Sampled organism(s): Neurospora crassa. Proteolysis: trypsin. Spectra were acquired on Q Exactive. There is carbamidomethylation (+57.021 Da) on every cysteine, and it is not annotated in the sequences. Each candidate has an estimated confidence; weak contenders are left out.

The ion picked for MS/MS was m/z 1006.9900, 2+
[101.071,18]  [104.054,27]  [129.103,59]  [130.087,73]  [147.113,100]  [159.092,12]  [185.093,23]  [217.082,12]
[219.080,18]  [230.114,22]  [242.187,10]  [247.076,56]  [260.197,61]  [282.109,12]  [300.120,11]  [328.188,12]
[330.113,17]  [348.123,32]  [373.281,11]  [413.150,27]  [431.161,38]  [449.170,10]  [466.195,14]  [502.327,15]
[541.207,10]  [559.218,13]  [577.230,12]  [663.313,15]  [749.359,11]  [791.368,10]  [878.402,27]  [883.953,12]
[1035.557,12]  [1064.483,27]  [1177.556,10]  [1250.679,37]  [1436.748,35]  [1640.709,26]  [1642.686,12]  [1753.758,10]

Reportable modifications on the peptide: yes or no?
No reportable modification.

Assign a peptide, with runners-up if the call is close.
MDTTQWSQTRFEEIIK, 0.99

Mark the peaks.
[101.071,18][immonium Q]  [104.054,27][immonium M]  [129.103,59][y1-H2O]  [130.087,73][y1-NH3]  [147.113,100][y1]  [159.092,12][immonium W]  [185.093,23][?]  [217.082,12][int DT]
[219.080,18][a2]  [230.114,22][int TQ]  [242.187,10][y2-H2O]  [247.076,56][b2]  [260.197,61][y2]  [282.109,12][?]  [300.120,11][?]  [328.188,12][?]
[330.113,17][b3-H2O]  [348.123,32][b3]  [373.281,11][y3]  [413.150,27][?]  [431.161,38][b4-H2O]  [449.170,10][b4]  [466.195,14][?]  [502.327,15][y4]
[541.207,10][?]  [559.218,13][b5-H2O]  [577.230,12][b5]  [663.313,15][?]  [749.359,11][?]  [791.368,10][?]  [878.402,27][?]  [883.953,12][y14(2+)]
[1035.557,12][?]  [1064.483,27][?]  [1177.556,10][?]  [1250.679,37][y10]  [1436.748,35][y11]  [1640.709,26][b13]  [1642.686,12][?]  [1753.758,10][?]

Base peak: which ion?
m/z 147.113 is assigned as y1, that is, the last residue (K), charge 1+.